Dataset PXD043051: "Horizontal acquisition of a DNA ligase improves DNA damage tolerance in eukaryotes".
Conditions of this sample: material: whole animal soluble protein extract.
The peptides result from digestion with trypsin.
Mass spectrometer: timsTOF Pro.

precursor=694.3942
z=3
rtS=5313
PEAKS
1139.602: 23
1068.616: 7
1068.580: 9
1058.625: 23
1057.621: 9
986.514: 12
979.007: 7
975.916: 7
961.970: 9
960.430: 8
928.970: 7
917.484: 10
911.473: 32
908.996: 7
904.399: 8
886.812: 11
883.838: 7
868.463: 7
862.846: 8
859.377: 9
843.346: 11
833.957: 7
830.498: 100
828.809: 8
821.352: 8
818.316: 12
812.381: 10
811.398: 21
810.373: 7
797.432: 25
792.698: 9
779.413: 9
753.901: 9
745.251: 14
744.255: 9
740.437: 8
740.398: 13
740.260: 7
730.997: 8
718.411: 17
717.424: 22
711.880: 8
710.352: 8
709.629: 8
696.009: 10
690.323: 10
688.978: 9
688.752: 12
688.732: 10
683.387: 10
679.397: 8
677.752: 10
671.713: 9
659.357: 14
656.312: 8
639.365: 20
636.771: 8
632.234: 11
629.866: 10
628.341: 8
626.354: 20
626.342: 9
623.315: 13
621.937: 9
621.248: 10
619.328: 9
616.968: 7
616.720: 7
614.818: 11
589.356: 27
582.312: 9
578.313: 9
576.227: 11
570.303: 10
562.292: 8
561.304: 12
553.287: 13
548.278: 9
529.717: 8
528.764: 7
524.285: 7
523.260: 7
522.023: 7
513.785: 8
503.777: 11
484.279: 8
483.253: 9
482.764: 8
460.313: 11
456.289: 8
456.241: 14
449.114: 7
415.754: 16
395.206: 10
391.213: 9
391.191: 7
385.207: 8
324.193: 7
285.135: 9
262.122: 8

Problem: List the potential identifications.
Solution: FHVAALTGNLNILQELVTK, 0.99

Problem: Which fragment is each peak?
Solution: 460.313 is y4; 589.356 is y5 +E; 717.424 is y6 +Q; 830.498 is y7 +L; 415.754 is y7²⁺; 1057.621 is y9 +NI; 285.135 is b2 +FH; 639.365 is b6; 797.432 is b8 +TG; 911.473 is b9 +N; 456.241 is b9²⁺; 626.342 is b12²⁺ +LNI; 779.413 is b8-H2O; 503.777 is b10-H2O²⁺; 908.996 is b17-NH3²⁺; 484.279 is int ILQE

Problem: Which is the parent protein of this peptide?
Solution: Uncharacterized protein (JYZ213_LOCUS35404, A0A815HRS1, Adineta steineri), residues 80 to 98; it is shared, with other genes numbering 2.

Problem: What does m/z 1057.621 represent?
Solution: At m/z 1057.621: y9, corresponding to the last 9 residues (NILQELVTK), charge 1+.